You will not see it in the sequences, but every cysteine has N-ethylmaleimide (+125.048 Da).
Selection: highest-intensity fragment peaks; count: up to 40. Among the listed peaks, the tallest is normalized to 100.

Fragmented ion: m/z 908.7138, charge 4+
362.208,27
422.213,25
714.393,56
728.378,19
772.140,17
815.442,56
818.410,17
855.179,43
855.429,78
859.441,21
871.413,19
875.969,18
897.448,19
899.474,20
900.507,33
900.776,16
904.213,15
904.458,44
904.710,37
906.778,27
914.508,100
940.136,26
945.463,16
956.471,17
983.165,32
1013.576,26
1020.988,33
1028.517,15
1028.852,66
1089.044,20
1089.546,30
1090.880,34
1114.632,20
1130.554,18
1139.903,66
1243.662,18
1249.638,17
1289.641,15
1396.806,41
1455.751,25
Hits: {"TIFWHLEEER(+10)NFEGLEK(+8)PDETVVTPEVYAK(+8)": "confident"}
PTMs: a heavy SILAC label on R10, a heavy SILAC label on K17 and a heavy SILAC label on K30
Chemical formula: C147[13C]18H245N31[15N]8O52
Theoretical neutral mass: 3630.8092 Da
Share of listed intensity explained: 77%
Backbone bonds with an ion: 16 of 29
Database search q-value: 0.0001
Protein match: Misexpression suppressor of ras 6, isoform B (MESR6, M9PI97)
Residues whose order the peaks leave open: T1-I2, E9-E13, G14-L15, P18-D19, P25-K30
Annotated peaks: [(914.508, "y8"), (855.429, "y28^4+ 13C"), (1028.852, "y26^3+"), (1139.903, "y28^3+"), (815.442, "y7"), (714.393, "y6"), (904.458, "prec-NH3^4+"), (855.179, "y28^4+"), (904.710, "prec-NH3^4+ 13C"), (1090.880, "y27^3+"), (1020.988, "b16^2+"), (983.165, "y25^3+"), (1089.546, "b17^2+ 13C"), (906.778, "b22^3+"), (362.208, "b3"), (1013.576, "y9"), (1455.751, "y13"), (859.441, "y22^3+"), (1114.632, "y10"), (1089.044, "b17^2+"), (728.378, "y13^2+"), (871.413, "b13^2+"), (1243.662, "y11"), (818.410, "y27^4+"), (956.471, "b15^2+"), (945.463, "y24^3+"), (904.213, "prec-H2O^4+")]

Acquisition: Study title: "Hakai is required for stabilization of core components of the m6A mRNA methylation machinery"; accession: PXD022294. The material is from Drosophila melanogaster. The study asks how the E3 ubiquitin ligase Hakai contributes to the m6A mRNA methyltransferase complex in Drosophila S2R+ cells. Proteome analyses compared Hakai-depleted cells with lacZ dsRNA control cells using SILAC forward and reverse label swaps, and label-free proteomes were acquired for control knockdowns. Experimental condition: strain: S2R+; material: cells; silac mix: Hakai knockdown (heavy) vs lacZ control knockdown (light), forward. The digest was prepared with trypsin. The instrument was Q Exactive Plus, and the fragmentation method was HCD.